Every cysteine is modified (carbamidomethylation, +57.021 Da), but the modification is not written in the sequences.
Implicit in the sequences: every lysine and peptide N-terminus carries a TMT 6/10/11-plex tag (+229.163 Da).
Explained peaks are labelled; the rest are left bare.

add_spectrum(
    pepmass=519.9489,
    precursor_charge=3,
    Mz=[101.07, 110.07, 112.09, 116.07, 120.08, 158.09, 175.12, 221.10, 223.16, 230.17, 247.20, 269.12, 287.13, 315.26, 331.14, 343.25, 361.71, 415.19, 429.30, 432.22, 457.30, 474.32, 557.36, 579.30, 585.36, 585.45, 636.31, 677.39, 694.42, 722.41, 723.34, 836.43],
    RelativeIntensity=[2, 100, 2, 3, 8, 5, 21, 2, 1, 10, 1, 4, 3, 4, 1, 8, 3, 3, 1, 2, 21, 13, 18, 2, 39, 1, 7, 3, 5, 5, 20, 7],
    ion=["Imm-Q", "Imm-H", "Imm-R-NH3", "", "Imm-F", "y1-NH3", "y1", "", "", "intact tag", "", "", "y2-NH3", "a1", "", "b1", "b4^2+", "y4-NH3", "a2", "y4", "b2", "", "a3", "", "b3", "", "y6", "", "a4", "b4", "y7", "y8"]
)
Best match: LNQHLSGFGAER
Chance of being right: 99%
Competing matches: none
Mods: only the fixed ones; Chemical formula: C65[13C]4H109N20[15N]O20; Theoretical neutral mass: 1556.8262 Da; Error: -0.9 ppm; Cleavages seen: 8 of 11; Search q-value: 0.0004; Organism: Homo sapiens; Measured neutral mass: 1556.825 Da

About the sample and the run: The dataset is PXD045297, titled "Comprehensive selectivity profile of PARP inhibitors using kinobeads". Organism: Homo sapiens. Conditions of this sample: material: lysate mix of HEK293, K-562, HepG2 cells and placenta; method: kinobeads pull-down, TMT labelled. enzyme=trypsin.